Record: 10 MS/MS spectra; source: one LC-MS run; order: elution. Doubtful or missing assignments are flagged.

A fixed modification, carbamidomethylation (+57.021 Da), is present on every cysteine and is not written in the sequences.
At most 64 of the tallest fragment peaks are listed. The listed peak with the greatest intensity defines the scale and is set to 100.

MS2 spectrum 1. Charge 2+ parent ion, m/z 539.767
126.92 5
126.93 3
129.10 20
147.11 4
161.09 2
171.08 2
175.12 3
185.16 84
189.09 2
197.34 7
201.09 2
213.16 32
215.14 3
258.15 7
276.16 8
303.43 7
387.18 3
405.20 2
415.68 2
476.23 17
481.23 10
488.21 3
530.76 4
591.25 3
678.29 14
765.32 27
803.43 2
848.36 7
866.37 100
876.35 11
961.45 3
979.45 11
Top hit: VLTSSDAEEK, probability 0.75
Precursor neutral mass: 1077.519 Da
Matched peaks:
129.10: y1-H2O
147.11: y1
161.09: TS-CO internal
171.08: TS-H2O internal
185.16: a2
189.09: TS internal
201.09: AE internal
213.16: b2
215.14: LT internal
258.15: y2-H2O
276.16: y2
387.18: y3-H2O
405.20: y3
476.23: y4
481.23: y9-H2O 2+
530.76: precursor-H2O 2+
678.29: y6
765.32: y7
848.36: y8-H2O
866.37: y8
961.45: y9-H2O
979.45: y9

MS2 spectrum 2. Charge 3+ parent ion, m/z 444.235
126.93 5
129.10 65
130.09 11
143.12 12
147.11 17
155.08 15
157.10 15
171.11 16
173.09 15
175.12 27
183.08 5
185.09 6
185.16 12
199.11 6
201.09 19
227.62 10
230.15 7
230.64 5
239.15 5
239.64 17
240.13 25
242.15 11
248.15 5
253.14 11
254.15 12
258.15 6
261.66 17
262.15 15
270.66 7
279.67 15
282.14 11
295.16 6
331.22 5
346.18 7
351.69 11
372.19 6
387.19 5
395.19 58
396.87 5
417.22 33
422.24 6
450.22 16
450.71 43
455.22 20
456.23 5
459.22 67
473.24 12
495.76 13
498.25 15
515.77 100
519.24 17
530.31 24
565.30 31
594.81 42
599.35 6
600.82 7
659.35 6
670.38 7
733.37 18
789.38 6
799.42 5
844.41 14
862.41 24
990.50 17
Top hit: EAVLQAEEERR selected as M+1, probability 0.90
Theoretical neutral mass: 1328.6684 Da
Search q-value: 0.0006
Precursor neutral mass: 1329.683 Da (M+1 peak)
Residues the ladder does not order: A6-E7
Matched peaks:
173.09: a2
175.12: y1
183.08: b2-H2O
201.09: b2
230.64: y3 2+
282.14: b3-H2O
295.16: y4 2+
331.22: y2
395.19: y6 2+
450.22: y7-H2O 2+
450.71: y7-NH3 2+
459.22: y7 2+
515.77: y8 2+
565.30: y9 2+
600.82: y10 2+
789.38: y6

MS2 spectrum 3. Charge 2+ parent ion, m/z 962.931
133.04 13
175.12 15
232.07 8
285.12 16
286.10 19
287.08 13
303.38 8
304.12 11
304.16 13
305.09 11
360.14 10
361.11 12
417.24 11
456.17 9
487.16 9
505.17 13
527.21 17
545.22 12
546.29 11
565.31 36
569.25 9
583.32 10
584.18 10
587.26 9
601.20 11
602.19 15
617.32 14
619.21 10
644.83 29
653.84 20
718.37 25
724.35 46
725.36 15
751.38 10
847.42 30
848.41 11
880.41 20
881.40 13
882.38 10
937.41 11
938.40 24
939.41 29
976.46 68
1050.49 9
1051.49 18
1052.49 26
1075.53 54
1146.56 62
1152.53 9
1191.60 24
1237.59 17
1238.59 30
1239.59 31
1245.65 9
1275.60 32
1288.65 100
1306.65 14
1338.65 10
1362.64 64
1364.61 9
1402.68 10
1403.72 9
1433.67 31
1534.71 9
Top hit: SSESTASEAVEETAEIER, probability 0.99
Theoretical neutral mass: 1923.8545 Da
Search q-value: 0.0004
Precursor neutral mass: 1923.847 Da
Residues the ladder does not order: S1-E3
Matched peaks:
175.12: y1
286.10: b3-H2O
304.12: b3
304.16: y2
417.24: y3
545.22: b6-H2O
546.29: y4
617.32: y5
718.37: y6
847.42: y7
976.46: y8
1075.53: y9
1146.56: y10
1275.60: y11
1362.64: y12
1433.67: y13
1534.71: y14

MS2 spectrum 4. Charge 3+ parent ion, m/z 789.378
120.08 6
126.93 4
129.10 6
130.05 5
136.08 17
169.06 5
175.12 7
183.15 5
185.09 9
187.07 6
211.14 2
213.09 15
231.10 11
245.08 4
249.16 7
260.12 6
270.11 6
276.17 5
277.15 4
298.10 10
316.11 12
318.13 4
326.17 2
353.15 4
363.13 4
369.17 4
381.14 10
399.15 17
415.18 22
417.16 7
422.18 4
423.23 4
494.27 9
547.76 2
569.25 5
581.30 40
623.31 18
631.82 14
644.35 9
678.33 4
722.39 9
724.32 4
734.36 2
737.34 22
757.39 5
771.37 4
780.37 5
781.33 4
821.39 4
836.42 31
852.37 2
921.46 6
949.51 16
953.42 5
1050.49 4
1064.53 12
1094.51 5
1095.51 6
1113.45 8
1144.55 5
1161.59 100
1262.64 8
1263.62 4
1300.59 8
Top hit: unidentified
Precursor neutral mass: 2365.112 Da

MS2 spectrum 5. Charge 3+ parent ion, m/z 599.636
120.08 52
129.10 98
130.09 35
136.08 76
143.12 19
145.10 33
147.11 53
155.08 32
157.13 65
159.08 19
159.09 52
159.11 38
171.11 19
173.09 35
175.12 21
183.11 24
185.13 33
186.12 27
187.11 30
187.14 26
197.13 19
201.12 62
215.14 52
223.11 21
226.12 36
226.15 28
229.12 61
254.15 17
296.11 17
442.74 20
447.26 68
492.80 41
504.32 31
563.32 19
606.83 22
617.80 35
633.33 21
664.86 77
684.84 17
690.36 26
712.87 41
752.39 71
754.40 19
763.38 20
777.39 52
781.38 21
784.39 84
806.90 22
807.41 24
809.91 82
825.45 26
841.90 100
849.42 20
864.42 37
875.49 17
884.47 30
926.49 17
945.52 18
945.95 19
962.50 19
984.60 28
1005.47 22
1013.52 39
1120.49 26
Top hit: IDAQLREYEDLM(+15.99)GVK selected as M+1, probability 0.85
Theoretical neutral mass: 1794.8822 Da
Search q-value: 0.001
Precursor neutral mass: 1795.886 Da (M+1 peak)
Residues the ladder does not order: A3-Q4, L5-D10, L11-V14
Matched peaks:
129.10: y1-H2O
130.09: y1-NH3
136.08: Y immonium
147.11: y1
201.12: a2
229.12: b2
563.32: y5
684.84: y11 2+
752.39: y13-CH4SO 2+
784.39: y13 2+
809.91: y14-CH4SO 2+
841.90: y14 2+

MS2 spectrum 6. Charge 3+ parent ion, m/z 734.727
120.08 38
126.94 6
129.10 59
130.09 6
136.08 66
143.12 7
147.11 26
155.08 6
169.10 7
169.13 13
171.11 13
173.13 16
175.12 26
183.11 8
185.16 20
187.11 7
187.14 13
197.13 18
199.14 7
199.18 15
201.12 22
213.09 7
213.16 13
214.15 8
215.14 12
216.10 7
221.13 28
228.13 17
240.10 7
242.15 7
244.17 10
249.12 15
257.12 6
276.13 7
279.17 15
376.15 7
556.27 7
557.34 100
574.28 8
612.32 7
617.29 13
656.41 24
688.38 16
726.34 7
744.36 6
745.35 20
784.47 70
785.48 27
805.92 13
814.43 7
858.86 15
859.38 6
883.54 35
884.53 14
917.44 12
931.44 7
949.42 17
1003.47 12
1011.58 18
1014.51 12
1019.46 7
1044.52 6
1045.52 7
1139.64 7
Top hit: LSSGGATPDYLQQVQVPVVSR selected as M+1, probability 0.99
Theoretical neutral mass: 2200.1488 Da
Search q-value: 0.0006
Precursor neutral mass: 2201.159 Da (M+1 peak)
Residues the ladder does not order: S3-T7, P8-Y10, P17-S20
Matched peaks:
136.08: Y immonium
169.10: VS-H2O internal
169.13: VP-CO internal
173.13: a2
175.12: y1
183.11: b2-H2O
187.11: VS internal
197.13: VP internal
199.14: VV internal
201.12: b2
213.09: PD internal
214.15: LQ-CO internal
228.13: QV internal
242.15: LQ internal
257.12: QQ internal
279.17: y5 2+
376.15: PDY internal
556.27: b7-H2O
557.34: y5
574.28: b7
617.29: PDYLQ internal
656.41: y6
745.35: PDYLQQ internal
784.47: y7
805.92: y14-NH3 2+
883.54: y8
949.42: b10
1011.58: y9
1044.52: y20 2+
1139.64: y10

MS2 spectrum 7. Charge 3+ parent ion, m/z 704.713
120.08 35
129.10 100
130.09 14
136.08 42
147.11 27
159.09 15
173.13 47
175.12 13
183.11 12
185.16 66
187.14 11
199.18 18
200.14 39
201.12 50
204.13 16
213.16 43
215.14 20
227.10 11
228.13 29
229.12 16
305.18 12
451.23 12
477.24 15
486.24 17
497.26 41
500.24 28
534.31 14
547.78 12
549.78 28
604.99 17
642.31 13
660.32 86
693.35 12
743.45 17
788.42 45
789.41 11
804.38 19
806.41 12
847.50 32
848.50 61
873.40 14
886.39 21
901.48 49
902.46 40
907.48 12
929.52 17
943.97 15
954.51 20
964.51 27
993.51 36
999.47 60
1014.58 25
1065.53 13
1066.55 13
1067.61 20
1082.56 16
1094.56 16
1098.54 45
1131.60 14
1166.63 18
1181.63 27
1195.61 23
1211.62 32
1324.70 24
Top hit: no confident match
Precursor neutral mass: 2111.117 Da

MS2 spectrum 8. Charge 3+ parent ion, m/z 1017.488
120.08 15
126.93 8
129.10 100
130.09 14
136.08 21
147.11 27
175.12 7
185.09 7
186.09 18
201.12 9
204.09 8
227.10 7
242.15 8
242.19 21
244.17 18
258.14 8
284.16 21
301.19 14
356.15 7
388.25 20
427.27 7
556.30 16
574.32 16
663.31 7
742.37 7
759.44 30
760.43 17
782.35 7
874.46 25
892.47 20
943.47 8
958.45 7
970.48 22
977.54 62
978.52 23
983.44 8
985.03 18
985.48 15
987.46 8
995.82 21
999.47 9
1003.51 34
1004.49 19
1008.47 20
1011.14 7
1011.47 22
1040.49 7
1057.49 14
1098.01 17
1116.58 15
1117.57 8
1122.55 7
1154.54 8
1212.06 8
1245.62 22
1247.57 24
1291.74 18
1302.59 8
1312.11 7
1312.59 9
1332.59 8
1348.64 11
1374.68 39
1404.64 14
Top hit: LKNAEADLDSM(+15.99)QETIEELEDGKADLQK selected as M+1, probability 0.99
Theoretical neutral mass: 3048.4445 Da
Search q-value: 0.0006
Precursor neutral mass: 3049.442 Da (M+1 peak)
Residues the ladder does not order: L1-K2, N3-A4, S10-Q12, E13-I15, G21-K22, A23-D24, L25-Q26
Matched peaks:
129.10: y1-H2O
130.09: y1-NH3
147.11: y1
186.09: NA internal
242.15: LQ internal
242.19: b2
258.14: y2-NH3
388.25: y3
427.27: b4
556.30: b5
574.32: y5
742.37: b7
759.44: y7
874.46: y8
970.48: b9
985.48: y9-H2O
995.82: precursor-CH4SO 3+
1003.51: y9
1011.14: precursor-H2O 3+
1011.47: precursor-NH3 3+
1040.49: y18 2+
1098.01: y19 2+
1116.58: y10
1122.55: y20-CH4SO 2+
1154.54: y20 2+
1212.06: y21 2+
1245.62: y11
1247.57: y22 2+
1312.11: y23 2+
1332.59: b12
1374.68: y12
1404.64: y25 2+

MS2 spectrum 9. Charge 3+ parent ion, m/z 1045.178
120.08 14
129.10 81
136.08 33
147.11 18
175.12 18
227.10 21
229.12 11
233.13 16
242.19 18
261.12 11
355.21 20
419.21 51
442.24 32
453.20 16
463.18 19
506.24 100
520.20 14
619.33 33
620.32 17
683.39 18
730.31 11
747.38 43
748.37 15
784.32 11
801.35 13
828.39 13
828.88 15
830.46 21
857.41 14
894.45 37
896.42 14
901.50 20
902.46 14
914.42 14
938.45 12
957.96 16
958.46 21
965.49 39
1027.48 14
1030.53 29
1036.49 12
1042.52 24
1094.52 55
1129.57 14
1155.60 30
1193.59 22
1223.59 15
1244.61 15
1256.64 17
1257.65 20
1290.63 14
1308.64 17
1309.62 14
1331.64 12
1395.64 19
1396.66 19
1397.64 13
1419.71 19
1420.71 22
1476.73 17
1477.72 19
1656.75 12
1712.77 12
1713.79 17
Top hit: LKPTSQSDNAITYGPYSDVEAFQISPM(+15.99)R selected as M+2, probability 0.95
Theoretical neutral mass: 3130.4917 Da
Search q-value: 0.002
Precursor neutral mass: 3132.512 Da (M+2 peak)
Residues the ladder does not order: L1-K2, P3-A10, P15-Y16, P26-M27
Matched peaks:
120.08: F immonium
136.08: Y immonium
175.12: y1
229.12: VE internal
233.13: PY-CO internal
242.19: b2
261.12: PY internal
355.21: y3-CH4SO
419.21: y3
442.24: y4-CH4SO
463.18: PYSD internal
506.24: y4
619.33: y5
620.32: b12-NH3 2+
747.38: y6
828.39: y14 2+
830.46: y7-CH4SO
894.45: y7
938.45: y16 2+
965.49: y8
1030.53: y9-CH4SO
1036.49: y18-H2O 2+
1042.52: b10
1094.52: y9
1155.60: b11
1193.59: y10
1256.64: b12
1257.65: b12 isotope
1290.63: y11-H2O
1308.64: y11
1395.64: y12
1396.66: b26-H2O 2+
1419.71: b13
1420.71: b13 isotope
1476.73: b14
1477.72: b14 isotope
1712.77: y15
1713.79: y15 isotope

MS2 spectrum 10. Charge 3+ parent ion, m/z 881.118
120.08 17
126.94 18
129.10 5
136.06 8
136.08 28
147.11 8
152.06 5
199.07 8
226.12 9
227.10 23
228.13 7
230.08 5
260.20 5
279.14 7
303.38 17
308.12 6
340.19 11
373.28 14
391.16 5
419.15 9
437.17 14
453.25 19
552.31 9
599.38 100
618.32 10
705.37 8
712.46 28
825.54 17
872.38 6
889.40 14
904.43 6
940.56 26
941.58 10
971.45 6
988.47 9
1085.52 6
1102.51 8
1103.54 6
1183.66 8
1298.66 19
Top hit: N(+0.98)GYTPQNIVGGIQDNEDLLPELLK, probability 0.90
Theoretical neutral mass: 2640.3283 Da
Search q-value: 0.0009
Precursor neutral mass: 2640.332 Da
Residues the ladder does not order: N1-T4, P5-I8, I12-Q13, N15-E16, P20-E21
Matched peaks:
129.10: y1-H2O
136.08: Y immonium
147.11: y1
226.12: PQ internal
227.10: PE internal
228.13: NI internal
260.20: y2
308.12: a3
373.28: y3
419.15: b4-H2O
437.17: b4
453.25: PQNI internal
552.31: PQNIV internal
599.38: y5
705.37: y12-NH3 2+
712.46: y6
825.54: y7
872.38: b8-NH3
889.40: b8
940.56: y8
971.45: b9-NH3
988.47: b9
1102.51: b11
1183.66: y10
1298.66: y11

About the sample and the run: The proteins underwent trypsin digestion. Acquired with HCD fragmentation.